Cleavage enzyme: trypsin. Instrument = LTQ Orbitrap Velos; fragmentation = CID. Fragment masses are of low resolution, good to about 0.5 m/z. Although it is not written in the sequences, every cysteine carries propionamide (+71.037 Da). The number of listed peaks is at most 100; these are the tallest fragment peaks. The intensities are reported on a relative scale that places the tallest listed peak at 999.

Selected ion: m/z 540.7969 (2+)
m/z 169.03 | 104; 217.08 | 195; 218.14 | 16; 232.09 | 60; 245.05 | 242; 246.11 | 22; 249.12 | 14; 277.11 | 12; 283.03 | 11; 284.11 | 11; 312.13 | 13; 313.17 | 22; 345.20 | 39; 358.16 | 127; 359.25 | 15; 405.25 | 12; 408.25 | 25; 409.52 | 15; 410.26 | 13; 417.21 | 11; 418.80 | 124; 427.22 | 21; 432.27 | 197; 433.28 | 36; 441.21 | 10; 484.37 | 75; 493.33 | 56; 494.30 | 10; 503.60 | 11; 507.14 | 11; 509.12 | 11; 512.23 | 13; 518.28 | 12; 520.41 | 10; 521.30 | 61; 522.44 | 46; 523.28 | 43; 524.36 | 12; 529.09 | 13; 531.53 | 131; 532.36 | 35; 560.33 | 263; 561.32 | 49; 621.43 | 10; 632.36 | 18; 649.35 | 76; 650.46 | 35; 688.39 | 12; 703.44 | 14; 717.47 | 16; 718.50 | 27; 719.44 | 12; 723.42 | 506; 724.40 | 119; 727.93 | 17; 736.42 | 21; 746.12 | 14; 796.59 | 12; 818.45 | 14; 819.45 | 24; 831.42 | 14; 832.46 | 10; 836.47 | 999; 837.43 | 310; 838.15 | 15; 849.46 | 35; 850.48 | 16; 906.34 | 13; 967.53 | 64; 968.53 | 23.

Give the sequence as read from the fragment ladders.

With a charge of 2+, the precursor at m/z 540.7969 amounts to 1079.579 Da as a neutral molecule.

The y ladder begins at 19.018 (water plus a proton) and is read from the C-terminus:
y2 232.09: +213.07 = tentatively G + R, or N + V, order unknown
y3 345.20: +113.11 = L/I
y4 432.27: +87.07 = S
y5 560.33: +128.06 = K/Q
y6 723.42: +163.09 = Y
y7 836.47: +113.05 = L/I
y8 967.53: +131.06 = M
Spacing between the final y ion and MH+: 113.06 = L/I

Start at 1.007 (a proton) and follow the b series from the N-terminus:
b2 245.05: +244.04 = tentatively D + E, or F + P, or L/I + M, or M(+15.99) + P, order unknown
b3 358.16: +113.11 = L/I
b4 521.30: +163.14 = Y
b5 649.35: +128.05 = K/Q
b6 736.42: +87.07 = S
b7 849.46: +113.04 = L/I
From the last b ion to the whole peptide (MH+ - H2O): 213.12 = tentatively G + R, or N + V, order unknown

Result: LMLY(K/Q)SL{213.07}, incomplete where a mass is shown. Any L could be I.

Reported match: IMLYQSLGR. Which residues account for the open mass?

213.07 Da is GR, whose residues add up to 213.123.
Whole peptide: calculated 1079.580 Da, measured 1079.579.

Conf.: 99%
Marked peaks: 217.08 a2, 232.09 y2, 245.05 b2, 345.20 y3, 358.16 b3, 359.25 b3 isotope, 418.80 y7++, 432.27 y4, 433.28 y4 isotope, 484.37 y8++, 493.33 a4, 521.30 b4, 531.53 precursor-H2O++, 560.33 y5, 561.32 y5 isotope, 649.35 b5, 650.46 b5 isotope, 718.50 b6-H2O, 723.42 y6, 724.40 y6 isotope, 736.42 b6, 819.45 y7-NH3, 836.47 y7, 837.43 y7 isotope, 849.46 b7, 850.48 b7 isotope, 967.53 y8, 968.53 y8 isotope